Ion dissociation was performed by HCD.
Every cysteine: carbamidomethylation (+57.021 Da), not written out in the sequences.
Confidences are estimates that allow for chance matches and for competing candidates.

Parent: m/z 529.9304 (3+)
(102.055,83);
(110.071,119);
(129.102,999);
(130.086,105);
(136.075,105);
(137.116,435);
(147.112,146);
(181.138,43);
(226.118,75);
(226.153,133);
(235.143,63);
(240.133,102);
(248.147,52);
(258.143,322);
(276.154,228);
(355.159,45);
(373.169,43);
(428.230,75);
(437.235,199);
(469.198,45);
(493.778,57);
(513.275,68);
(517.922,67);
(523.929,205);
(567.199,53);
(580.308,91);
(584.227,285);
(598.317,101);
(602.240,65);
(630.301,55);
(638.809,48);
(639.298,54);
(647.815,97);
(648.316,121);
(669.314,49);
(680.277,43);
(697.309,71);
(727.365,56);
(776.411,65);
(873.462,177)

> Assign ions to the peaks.
147.112 y1 +K; 276.154 y2 +E; 648.316 y5 +EKD; 776.411 y6 +K; 873.462 y7 +P; 437.235 y7^2+; 493.778 y8^2+ +I; 373.169 b3 +EDK; 602.240 b5 +ND; 129.102 y1-H2O; 130.086 y1-NH3; 258.143 y2-H2O; 630.301 y5-H2O; 428.230 y7-H2O^2+; 355.159 b3-H2O; 469.198 b4-H2O; 584.227 b5-H2O; 697.309 b6-H2O; 647.815 b11-H2O^2+; 102.055 a1; 523.929 precursor-H2O^3+; 226.153 int PK; 598.317 int PKEKD

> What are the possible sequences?
- EDKNDIPKEKDEK | almost certain

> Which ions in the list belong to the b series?
b3 and b5.